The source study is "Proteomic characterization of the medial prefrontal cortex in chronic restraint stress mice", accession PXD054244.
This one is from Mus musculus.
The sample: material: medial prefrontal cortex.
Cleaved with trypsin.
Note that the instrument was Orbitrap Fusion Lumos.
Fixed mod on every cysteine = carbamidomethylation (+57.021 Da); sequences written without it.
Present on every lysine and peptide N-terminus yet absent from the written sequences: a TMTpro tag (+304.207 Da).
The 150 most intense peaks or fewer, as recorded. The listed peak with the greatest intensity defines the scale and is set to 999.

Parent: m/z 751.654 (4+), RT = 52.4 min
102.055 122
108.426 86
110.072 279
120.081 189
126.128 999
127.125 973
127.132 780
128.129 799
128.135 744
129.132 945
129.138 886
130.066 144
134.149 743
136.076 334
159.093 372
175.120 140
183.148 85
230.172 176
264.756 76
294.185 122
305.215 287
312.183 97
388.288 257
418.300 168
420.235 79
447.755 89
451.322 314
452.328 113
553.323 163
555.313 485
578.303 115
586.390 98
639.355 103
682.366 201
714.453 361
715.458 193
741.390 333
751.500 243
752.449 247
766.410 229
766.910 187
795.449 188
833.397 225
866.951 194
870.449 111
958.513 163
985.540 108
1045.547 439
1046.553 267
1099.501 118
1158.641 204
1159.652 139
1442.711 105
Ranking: {"SYWEDNKNSLISYLEQIHR": 0.99}
Chemical formula: C123[13C]14H209N31[15N]4O40; Cleavages seen: 14 of 18; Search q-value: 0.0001; From protein: Carboxypeptidase E (Cpe, Q00493); Protein positions: 356-374; Species: Mus musculus; Neutral mass: 3002.587 Da; Residues the ladder does not order: S1-Y2, D5-N6, N8-S9, Q16-I17
Annotation: 126.13: reporter; 127.13: reporter; 129.13: reporter; 129.14: reporter; 128.13: reporter; 127.13: reporter; 128.14: reporter; 134.15: reporter; 555.31: b2; 1045.55: y8; 159.09: imm. W; 136.08: imm. Y; 741.39: b3; 305.22: whole tag; 110.07: imm. H; 1046.55: y8 isotope; 766.41: b7++; 1158.64: y9; 682.37: y5; 866.95: b9++; 795.45: y6; 766.91: b7++ isotope; 553.32: y4; 958.51: y7; 175.12: y1; 1159.65: y9 isotope; 102.06: imm. E; 1099.50: b6; 870.45: b4; 312.18: y2